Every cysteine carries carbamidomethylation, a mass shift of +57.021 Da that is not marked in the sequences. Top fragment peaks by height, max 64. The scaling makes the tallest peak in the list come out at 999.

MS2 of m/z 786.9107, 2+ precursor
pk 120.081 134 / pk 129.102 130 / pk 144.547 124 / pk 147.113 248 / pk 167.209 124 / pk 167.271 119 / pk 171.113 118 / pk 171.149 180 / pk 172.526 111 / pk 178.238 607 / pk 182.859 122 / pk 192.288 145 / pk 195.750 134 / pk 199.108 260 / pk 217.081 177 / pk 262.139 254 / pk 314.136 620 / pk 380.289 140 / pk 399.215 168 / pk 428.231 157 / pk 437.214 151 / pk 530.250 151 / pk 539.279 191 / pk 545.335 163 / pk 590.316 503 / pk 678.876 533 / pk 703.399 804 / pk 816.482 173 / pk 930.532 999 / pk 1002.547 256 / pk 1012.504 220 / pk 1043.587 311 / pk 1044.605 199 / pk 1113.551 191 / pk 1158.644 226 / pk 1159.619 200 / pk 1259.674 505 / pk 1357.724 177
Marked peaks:
m/z 147.113: y1
m/z 262.139: y2
m/z 590.316: y5
m/z 703.399: y6
m/z 816.482: y7
m/z 930.532: y8
m/z 1158.644: y10
m/z 1259.674: y11
m/z 678.876: y12++
m/z 217.081: b2
m/z 314.136: b3
m/z 129.102: y1-H2O
m/z 171.113: int(PT-CO)
m/z 199.108: int(PT)
Match: TDPTDLNLLTNLDK (very strong, 99%)
Chemical formula: C67H113N17O26
Calculated mass: 1571.8043 Da
Matched intensity: 55%
Protein match: Uncharacterized protein LOC113501677 (LOC113501677, A0A7E5WEU0)
Taxon: Trichoplusia ni
Order not shown by the fragments: T1-D2, D5-L6, T10-L12

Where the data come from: The study's record names Spodoptera frugiperda and Trichoplusia ni. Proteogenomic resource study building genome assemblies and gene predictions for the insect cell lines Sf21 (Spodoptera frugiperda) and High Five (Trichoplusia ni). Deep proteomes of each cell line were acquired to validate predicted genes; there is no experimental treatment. Recorded for this sample: strain: High Five; material: cells; extract: tryptic peptides, high pH reversed-phase prefractionated; method: MaxQuant Andromeda peak list, HCD FTMS. Proteins were subjected to digestion with trypsin. The software merged each recognised isotope cluster into one peak at charge 1.